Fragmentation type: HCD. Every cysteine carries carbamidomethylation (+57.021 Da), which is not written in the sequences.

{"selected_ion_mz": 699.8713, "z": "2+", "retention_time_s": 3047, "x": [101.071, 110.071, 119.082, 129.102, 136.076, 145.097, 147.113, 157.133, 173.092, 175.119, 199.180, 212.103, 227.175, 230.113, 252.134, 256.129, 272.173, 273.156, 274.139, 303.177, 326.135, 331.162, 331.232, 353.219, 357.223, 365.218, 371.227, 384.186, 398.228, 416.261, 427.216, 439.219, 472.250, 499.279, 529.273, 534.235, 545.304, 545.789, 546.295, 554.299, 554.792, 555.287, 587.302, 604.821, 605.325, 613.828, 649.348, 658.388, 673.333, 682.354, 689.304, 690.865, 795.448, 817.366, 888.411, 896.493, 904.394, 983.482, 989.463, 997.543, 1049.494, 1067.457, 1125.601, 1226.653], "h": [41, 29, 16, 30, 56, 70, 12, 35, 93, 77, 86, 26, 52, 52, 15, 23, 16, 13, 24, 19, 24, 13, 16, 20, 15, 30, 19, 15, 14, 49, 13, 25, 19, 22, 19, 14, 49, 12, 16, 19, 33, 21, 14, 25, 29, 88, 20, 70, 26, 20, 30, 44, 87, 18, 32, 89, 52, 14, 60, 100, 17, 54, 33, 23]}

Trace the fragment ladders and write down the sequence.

A neutral mass of 1397.728 Da follows from the precursor at m/z 699.8713 with charge 2+.

For the y series, read from the C-terminus and start from water plus a proton (19.018):
y1 175.119: +156.101 = R
y2 303.177: +128.058 = Q
y3 416.261: +113.084 = L/I
y4 545.304: +129.043 = E
y5 658.388: +113.084 = L/I
y6 795.448: +137.060 = H
y7 896.493: +101.045 = T
y8 997.543: +101.050 = T
y9 1125.601: +128.058 = Q
y10 1226.653: +101.052 = T
What is left from the last y ion to MH+: 172.08 = a gap that could be A + T

b series (read from the N-terminus; start 1.007, a proton):
b2 173.092: +172.085 = a gap that could be A + T
b3 274.139: +101.047 = T
b 983.482: +709.343 = a stretch of undetermined residues
Gap from the last b ion to MH+ - H2O: 397.24 = a stretch of undetermined residues

From these steps alone: <172.085>TQTTHLELQR. I and L are not distinguished.

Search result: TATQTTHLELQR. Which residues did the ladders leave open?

- TA: calculated 172.085, observed 172.085
Calculated mass 1397.726 Da; observed 1397.728 Da.

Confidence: confident
Marked peaks: 101.071 = Q immonium; 110.071 = H immonium; 145.097 = a2; 173.092 = b2; 175.119 = y1; 212.103 = int. TQ-18; 230.113 = int. TQ; 256.129 = b3-18; 274.139 = b3; 303.177 = y2; 331.162 = int. TQT; 384.186 = b4-18; 398.228 = y6^2; 416.261 = y3; 499.279 = y8^2; 545.304 = y4; 554.299 = y9-18^2; 554.792 = y9-17^2; 604.821 = y10-18^2; 605.325 = y10-18^2+i; 613.828 = y10^2; 649.348 = y11^2; 658.388 = y5; 690.865 = p-18^2; 795.448 = y6; 896.493 = y7; 983.482 = b9; 997.543 = y8; 1125.601 = y9; 1226.653 = y10